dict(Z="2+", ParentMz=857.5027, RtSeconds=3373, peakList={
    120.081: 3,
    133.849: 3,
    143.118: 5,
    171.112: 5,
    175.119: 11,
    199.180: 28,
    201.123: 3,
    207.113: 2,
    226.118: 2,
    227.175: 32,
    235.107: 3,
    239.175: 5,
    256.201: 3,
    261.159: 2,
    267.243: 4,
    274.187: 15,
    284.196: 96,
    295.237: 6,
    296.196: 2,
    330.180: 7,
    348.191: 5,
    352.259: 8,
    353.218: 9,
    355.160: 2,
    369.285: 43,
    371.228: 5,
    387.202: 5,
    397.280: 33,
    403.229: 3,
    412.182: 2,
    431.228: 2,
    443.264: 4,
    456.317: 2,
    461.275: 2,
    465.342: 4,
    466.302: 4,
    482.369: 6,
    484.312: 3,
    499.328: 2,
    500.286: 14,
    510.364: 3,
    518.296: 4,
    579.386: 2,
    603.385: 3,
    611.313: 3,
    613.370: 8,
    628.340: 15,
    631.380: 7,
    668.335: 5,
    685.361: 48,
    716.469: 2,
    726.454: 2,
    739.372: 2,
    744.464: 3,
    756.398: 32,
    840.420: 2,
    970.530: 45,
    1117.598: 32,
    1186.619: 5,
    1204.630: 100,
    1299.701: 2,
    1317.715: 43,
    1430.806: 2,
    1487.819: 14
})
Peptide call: LLGLISFLTAGPQEVR (99%)
Modified residues: none
Chemical formula: C79H132N20O22
Bond coverage: 12 of 15
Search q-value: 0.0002
Protein match: Ribosome-binding ATPase YchF (ychF, A3DDT2)
Location: 277-292
Order taken from the database: L8-T9, P12-Q13
Explained peaks:
1204.630	y11
284.196	b3
685.361	y6
970.530	y9
369.285	a4
1317.715	y12
397.280	b4
227.175	b2
1117.598	y10
756.398	y7
199.180	a2
628.340	y5
274.187	y2
1487.819	y14
175.119	y1
330.180	internal ISF-H2O
482.369	a5
668.335	y6-NH3
1186.619	y11-H2O
171.112	internal LG
348.191	internal ISF
371.228	internal GLIS
143.118	internal LG-CO
201.123	internal IS
611.313	y5-NH3
744.464	b7
256.201	a3
510.364	b5
235.107	internal SF
120.081	immonium F
403.229	y3
461.275	internal LISF
840.420	y8-NH3
1299.701	y12-H2O
226.118	internal PQ
355.160	internal PQE
726.454	b7-H2O
739.372	y7-NH3
1430.806	y13
412.182	internal GPQE
261.159	internal FL
716.469	a7
579.386	b6-H2O
207.113	internal SF-CO

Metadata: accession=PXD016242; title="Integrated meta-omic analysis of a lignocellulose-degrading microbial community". Proteolysis was carried out with trypsin. How were the spectra acquired? On Q Exactive, using HCD.